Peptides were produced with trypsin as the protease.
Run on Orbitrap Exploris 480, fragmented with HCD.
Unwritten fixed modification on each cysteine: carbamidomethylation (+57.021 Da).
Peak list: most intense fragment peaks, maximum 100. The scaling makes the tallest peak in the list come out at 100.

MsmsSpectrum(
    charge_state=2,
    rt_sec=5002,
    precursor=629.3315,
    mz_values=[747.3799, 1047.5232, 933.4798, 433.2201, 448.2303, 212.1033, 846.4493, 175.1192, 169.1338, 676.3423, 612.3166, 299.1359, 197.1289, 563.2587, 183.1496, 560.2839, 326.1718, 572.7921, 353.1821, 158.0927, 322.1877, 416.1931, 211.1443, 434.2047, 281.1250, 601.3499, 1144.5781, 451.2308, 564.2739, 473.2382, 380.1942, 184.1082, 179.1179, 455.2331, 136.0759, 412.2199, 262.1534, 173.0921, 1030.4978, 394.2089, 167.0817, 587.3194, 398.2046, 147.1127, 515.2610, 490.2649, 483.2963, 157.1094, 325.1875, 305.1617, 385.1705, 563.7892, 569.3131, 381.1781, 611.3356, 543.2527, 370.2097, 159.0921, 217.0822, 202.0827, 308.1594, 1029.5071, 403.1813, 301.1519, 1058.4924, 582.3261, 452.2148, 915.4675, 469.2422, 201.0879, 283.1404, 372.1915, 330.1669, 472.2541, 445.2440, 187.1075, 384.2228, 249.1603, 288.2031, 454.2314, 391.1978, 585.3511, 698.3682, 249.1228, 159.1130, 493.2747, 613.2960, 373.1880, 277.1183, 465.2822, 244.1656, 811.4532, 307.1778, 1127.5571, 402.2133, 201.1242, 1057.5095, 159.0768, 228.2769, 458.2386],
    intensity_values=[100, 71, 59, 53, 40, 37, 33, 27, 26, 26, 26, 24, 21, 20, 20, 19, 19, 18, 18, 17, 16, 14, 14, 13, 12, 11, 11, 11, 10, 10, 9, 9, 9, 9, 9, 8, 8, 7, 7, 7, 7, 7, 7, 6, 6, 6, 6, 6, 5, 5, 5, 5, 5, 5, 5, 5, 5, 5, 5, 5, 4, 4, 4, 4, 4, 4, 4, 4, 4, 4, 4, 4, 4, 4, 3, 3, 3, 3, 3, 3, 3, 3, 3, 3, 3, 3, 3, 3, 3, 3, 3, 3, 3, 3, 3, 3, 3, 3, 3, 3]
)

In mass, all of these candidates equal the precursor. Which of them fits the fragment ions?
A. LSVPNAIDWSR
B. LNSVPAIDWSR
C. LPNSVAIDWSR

The answer is C.

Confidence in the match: confident
Assignments: y1 175.1192; y2 262.1534; y3 448.2303; y4 563.2587; y5 676.3423; y6 747.3799; y7 846.4493; y8 933.4798; y9 1047.5232; y10 1144.5781; y10++ 572.7921; b2 211.1443; b3 325.1875; b4 412.2199; b6 582.3261; y1-H2O 157.1094; y1-NH3 158.0927; y8-H2O 915.4675; y8-H2O++ 458.2386; y9-H2O 1029.5071; y9-NH3 1030.4978; y9-H2O++ 515.2610; y10-NH3 1127.5571; y10-H2O++ 563.7892; y10-NH3++ 564.2739; b3-H2O 307.1778; b3-NH3 308.1594; b4-H2O 394.2089; b5-H2O 493.2747; a2 183.1496; a4 384.2228; internal SV-CO 159.1130; internal PN-CO 184.1082; internal SV 187.1075; internal NS 202.0827; internal PN 212.1033; internal PNS-H2O 281.1250; internal NSV-H2O 283.1404; internal PNS 299.1359; internal NSV 301.1519; internal NSVA 372.1915; internal PNSV 398.2046; internal PNSVA 469.2422; imm W 159.0921